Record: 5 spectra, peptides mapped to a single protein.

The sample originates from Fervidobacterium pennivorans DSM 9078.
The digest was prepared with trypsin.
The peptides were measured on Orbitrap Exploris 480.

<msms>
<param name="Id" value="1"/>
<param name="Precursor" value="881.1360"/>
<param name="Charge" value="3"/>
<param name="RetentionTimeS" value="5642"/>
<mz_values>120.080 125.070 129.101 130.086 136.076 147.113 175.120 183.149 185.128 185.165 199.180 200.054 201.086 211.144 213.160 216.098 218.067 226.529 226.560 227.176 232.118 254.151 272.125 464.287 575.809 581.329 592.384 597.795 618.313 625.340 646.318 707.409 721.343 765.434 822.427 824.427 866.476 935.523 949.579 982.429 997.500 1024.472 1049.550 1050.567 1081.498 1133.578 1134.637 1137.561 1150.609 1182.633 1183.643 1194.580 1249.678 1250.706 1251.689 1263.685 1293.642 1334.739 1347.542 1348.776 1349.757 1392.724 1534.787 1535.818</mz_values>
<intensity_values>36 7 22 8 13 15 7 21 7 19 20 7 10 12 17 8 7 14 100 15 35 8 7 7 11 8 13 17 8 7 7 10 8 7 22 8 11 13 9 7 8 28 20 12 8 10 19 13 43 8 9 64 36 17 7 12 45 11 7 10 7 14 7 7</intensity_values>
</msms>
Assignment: VLLDAHMDEIGVVVTNIDDKGFLK - 0.99
Fragment matches:
m/z 147.113: y1
m/z 464.287: y4
m/z 592.384: y5
m/z 707.409: y6
m/z 822.427: y7
m/z 935.523: y8
m/z 1150.609: y10
m/z 575.809: y10²⁺
m/z 1249.678: y11
m/z 625.340: y11²⁺
m/z 213.160: b2
m/z 1024.472: b9
m/z 1137.561: b10
m/z 1194.580: b11
m/z 597.795: b11²⁺
m/z 1293.642: b12
m/z 1392.724: b13
m/z 129.101: y1-H2O
m/z 130.086: y1-NH3
m/z 1133.578: y10-NH3
m/z 185.165: a2
m/z 199.180: internal LL-CO
m/z 216.098: internal TN
m/z 227.176: internal LL
m/z 120.080: imm(F)

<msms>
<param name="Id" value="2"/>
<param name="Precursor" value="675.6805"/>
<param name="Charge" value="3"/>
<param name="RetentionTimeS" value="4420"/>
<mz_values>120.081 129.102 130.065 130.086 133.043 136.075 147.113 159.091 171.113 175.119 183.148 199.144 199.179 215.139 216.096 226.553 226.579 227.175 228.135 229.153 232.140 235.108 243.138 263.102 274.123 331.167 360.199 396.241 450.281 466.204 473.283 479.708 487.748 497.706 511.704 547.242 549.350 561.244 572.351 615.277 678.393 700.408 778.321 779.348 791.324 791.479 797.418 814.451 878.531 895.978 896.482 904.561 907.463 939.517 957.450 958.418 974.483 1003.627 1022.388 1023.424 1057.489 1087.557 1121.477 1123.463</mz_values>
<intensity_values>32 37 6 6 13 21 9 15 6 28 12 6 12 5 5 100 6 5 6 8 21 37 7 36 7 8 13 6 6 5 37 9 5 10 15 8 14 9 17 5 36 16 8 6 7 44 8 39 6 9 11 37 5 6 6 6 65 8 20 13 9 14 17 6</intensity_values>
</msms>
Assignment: SM(+15.99)DDRIGC(+57.02)AVIIEVFKR - 0.99
Fragment matches:
m/z 175.119: y1
m/z 450.281: y3
m/z 549.350: y4
m/z 678.393: y5
m/z 791.479: y6
m/z 396.241: y6²⁺
m/z 904.561: y7
m/z 1003.627: y8
m/z 895.978: y15²⁺
m/z 791.324: b7
m/z 1022.388: b9
m/z 511.704: b9²⁺
m/z 1121.477: b10
m/z 561.244: b10²⁺
m/z 120.081: imm(F)
m/z 133.043: imm(C(cam))
m/z 896.482: y15²⁺ isotope

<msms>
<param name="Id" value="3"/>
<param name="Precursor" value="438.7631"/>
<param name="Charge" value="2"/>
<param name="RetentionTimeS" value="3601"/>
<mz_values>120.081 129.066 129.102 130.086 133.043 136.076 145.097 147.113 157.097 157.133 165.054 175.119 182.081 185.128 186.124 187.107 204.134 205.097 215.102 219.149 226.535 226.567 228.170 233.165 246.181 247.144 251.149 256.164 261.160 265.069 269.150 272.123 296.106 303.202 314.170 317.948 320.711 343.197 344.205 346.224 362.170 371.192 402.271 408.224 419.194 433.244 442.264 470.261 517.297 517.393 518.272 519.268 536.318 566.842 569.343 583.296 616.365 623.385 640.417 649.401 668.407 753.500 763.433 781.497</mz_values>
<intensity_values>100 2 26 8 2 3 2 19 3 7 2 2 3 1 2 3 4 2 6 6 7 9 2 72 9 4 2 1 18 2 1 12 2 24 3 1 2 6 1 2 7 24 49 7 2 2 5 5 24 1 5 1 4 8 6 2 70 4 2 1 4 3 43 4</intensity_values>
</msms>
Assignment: LFVDVGVK - 0.99
Fragment matches:
m/z 147.113: y1
m/z 246.181: y2
m/z 303.202: y3
m/z 402.271: y4
m/z 517.297: y5
m/z 616.365: y6
m/z 763.433: y7
m/z 261.160: b2
m/z 129.102: y1-H2O
m/z 130.086: y1-NH3
m/z 228.170: y2-H2O
m/z 233.165: a2
m/z 157.097: internal VG
m/z 187.107: internal VD-CO
m/z 215.102: internal VD
m/z 219.149: internal FV-CO
m/z 247.144: internal FV
m/z 256.164: internal VGV
m/z 272.123: internal DVG
m/z 314.170: internal VDV
m/z 362.170: internal FVD
m/z 371.192: internal VDVG
m/z 120.081: imm(F)

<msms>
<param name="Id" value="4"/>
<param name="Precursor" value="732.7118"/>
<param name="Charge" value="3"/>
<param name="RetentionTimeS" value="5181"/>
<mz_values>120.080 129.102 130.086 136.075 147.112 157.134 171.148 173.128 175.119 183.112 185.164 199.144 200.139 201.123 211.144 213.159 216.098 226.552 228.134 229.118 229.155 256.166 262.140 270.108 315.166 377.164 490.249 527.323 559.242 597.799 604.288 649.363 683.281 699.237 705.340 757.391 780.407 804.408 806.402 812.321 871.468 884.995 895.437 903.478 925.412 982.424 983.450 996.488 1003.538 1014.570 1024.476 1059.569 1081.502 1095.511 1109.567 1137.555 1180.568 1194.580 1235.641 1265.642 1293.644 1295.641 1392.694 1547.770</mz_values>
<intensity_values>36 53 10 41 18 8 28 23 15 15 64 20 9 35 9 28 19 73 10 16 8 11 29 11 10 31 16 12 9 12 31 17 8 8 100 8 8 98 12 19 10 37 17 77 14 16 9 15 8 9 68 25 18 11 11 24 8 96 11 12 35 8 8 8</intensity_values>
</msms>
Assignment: VLLDAHMDEIGVVVTNIDDK - 0.99
Fragment matches:
m/z 147.112: y1
m/z 262.140: y2
m/z 377.164: y3
m/z 490.249: y4
m/z 604.288: y5
m/z 705.340: y6
m/z 804.408: y7
m/z 903.478: y8
m/z 1059.569: y10
m/z 1547.770: y14
m/z 213.159: b2
m/z 649.363: b6
m/z 780.407: b7
m/z 895.437: b8
m/z 1024.476: b9
m/z 1137.555: b10
m/z 1194.580: b11
m/z 597.799: b11²⁺
m/z 1293.644: b12
m/z 1392.694: b13
m/z 129.102: y1-H2O
m/z 130.086: y1-NH3
m/z 185.164: a2
m/z 1109.567: a10
m/z 171.148: internal VV-CO
m/z 173.128: internal VT-CO
m/z 183.112: internal VT-H2O
m/z 199.144: internal VV
m/z 200.139: internal NI-CO
m/z 201.123: internal VT
m/z 216.098: internal TN
m/z 228.134: internal NI
m/z 229.118: internal LD
m/z 256.166: internal GVV
m/z 315.166: internal VTN

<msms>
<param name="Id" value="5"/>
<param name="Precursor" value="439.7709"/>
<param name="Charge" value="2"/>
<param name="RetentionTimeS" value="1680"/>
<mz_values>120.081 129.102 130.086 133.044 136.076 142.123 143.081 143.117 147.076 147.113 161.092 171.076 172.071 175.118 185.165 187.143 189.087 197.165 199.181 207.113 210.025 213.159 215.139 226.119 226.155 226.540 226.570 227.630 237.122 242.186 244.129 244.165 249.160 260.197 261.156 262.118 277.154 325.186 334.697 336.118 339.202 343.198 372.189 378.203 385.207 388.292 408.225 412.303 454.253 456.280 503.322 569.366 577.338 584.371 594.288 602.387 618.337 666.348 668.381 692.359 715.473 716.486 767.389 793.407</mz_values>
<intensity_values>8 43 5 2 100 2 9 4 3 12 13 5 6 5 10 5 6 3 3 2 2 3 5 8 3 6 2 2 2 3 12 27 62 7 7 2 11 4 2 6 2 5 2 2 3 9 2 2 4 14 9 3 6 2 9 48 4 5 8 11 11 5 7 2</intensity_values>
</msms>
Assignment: YIVDKLK - 0.99
Fragment matches:
m/z 147.113: y1
m/z 260.197: y2
m/z 388.292: y3
m/z 503.322: y4
m/z 602.387: y5
m/z 715.473: y6
m/z 277.154: b2
m/z 129.102: y1-H2O
m/z 130.086: y1-NH3
m/z 242.186: y2-H2O
m/z 584.371: y5-H2O
m/z 249.160: a2
m/z 185.165: internal IV-CO
m/z 213.159: internal IV
m/z 244.129: internal DK
m/z 343.198: internal VDK
m/z 456.280: internal IVDK
m/z 136.076: imm(Y)

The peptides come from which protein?
Peptidase family protein (Ferpe_1936, H9UEP2).

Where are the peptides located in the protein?
VLLDAHMDEIGVVVTNIDDK (57-76), VLLDAHMDEIGVVVTNIDDKGFLK (57-80), LFVDVGVK (128-135), SMDDRIGCAVIIEVFKR (167-183), YIVDKLK (258-264).

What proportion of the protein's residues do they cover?
56 of 335 residues, which is 17%.